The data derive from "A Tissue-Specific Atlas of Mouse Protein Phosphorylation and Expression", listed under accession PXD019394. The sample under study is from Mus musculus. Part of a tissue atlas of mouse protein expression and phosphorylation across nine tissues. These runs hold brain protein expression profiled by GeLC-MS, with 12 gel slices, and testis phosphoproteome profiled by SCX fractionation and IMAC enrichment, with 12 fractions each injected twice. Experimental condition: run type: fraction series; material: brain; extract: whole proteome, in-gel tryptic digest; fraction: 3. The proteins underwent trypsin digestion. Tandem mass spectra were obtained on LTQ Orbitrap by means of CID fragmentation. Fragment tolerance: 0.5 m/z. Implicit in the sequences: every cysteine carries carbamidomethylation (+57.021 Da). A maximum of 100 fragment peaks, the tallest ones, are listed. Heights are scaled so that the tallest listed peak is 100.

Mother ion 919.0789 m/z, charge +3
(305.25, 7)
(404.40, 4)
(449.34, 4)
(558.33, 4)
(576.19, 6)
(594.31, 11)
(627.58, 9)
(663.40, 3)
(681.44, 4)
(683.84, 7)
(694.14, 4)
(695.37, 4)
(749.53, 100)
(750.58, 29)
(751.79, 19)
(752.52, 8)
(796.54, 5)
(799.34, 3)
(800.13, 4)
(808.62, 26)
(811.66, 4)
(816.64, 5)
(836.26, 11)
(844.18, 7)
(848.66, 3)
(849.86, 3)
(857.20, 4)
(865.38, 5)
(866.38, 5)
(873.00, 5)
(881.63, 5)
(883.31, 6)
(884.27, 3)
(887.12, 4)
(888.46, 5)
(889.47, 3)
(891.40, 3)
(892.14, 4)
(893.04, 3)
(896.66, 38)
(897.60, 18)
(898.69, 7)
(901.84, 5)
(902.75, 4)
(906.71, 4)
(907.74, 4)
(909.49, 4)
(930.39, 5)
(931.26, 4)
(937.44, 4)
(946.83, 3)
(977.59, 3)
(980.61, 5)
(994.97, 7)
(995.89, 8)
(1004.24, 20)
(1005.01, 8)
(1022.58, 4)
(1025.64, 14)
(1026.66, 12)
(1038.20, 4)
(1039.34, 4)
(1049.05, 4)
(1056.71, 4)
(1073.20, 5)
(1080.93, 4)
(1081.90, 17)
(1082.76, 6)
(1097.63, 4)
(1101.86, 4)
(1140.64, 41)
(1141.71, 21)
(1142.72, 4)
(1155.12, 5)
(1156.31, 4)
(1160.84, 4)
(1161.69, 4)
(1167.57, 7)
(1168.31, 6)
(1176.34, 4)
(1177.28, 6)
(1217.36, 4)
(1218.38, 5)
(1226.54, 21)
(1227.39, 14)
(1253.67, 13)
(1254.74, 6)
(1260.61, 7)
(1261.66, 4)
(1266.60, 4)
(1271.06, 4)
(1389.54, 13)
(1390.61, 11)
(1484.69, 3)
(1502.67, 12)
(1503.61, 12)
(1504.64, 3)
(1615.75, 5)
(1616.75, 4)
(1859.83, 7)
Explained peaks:
y3+ +SAK: 305.25
y4+ +V: 404.40
y7+ +PTF: 749.53
y8+ +F: 896.66
y9+ +E: 1025.64
y10+ +D: 1140.64
y11+ +I: 1253.67
y11++: 627.58
y12++ +I: 683.84
y17++: 980.61
y18++ +D: 1038.20
y19++ +S: 1081.90
y20++ +F: 1155.12
b5+: 594.31
b6+ +S: 681.44
b8+ +DS: 883.31
b12+: 1389.54
b12++: 695.37
b13+ +I: 1502.67
b14+ +I: 1615.75
b14++: 808.62
b16+ +DE: 1859.83
b17++ +F: 1004.24
b6-H2O+: 663.40
b8-H2O+: 865.38
b13-H2O+: 1484.69
b16-H3PO4++: 881.63
b20-H2O++: 1167.57
b21-H3PO4++: 1177.28
y7+ M+1: 750.58
b8+ M+1: 884.27
y8+ M+1: 897.60
y10+ M+1: 1141.71
y11+ M+1: 1254.74
b12+ M+1: 1390.61
b13+ M+1: 1503.61
b14+ M+1: 1616.75
Proposed peptides:
#1 ESETFSDSS(ph)PIEIIDEFPTFVSAK | strong, 95%
Formula: C120H180N25O47P
Monoisotopic mass: 2754.2201 Da
Precursor mass error: -1.9 ppm
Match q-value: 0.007
Protein match: Reticulon-4 (Rtn4, Q99P72)
Location: 831-854
Measured neutral mass: 2754.215 Da
Stretches of unproven order: E1-T4, S9-E12, P18-F20, S22-K24